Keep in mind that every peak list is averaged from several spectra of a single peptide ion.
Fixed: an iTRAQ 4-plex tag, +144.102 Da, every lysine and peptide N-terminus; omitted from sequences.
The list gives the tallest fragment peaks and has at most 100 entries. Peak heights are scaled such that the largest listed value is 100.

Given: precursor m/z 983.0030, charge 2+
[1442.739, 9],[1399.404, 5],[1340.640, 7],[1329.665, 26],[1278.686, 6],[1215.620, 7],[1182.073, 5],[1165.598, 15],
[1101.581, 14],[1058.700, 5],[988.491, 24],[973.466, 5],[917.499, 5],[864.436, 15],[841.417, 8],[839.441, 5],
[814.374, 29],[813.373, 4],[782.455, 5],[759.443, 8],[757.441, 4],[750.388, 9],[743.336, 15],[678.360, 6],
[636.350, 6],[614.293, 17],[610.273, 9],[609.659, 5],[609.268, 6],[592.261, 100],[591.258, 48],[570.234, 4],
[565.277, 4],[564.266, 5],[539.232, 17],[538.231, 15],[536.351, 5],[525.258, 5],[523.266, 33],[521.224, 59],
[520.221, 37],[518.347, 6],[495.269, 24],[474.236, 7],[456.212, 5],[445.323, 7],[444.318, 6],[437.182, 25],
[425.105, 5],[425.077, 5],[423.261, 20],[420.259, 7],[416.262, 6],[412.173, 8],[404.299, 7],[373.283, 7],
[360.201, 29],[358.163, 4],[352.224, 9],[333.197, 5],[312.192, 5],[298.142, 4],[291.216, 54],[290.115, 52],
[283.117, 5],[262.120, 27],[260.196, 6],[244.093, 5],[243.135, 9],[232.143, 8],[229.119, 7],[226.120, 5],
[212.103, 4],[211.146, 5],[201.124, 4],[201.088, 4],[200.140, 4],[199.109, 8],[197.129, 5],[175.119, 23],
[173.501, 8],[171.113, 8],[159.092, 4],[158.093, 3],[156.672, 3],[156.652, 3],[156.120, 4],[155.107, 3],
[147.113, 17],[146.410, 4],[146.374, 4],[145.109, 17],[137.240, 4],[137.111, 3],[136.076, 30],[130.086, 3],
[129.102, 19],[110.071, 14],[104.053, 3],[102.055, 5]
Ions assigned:
- y1+, 175.119
- y4+, 565.277
- y5+, 678.360
- y6+, 841.417
- y7+, 988.491
- y8+, 1101.581
- y9+, 1215.620
- y10+, 1329.665
- y11+, 1442.739
- b1+, 232.143
- b2+, 360.201
- b3+, 523.266
- b4+, 636.350
- b5+, 750.388
- b6+, 864.436
- y1-NH3+, 158.093
- a3+, 495.269
- immonium E, 102.055
- immonium Y, 136.076
- intact tag, 145.109
What it could be:
  SQYINNIFYLFNER: confident
Modified residues: only the fixed ones | Elemental formula: C89[13C]3H133N22[15N]O25 | Order not fixed by the main ion series: F11-E13

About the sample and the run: The analysed material came from Plasmodium falciparum. MS/MS fragmentation: HCD.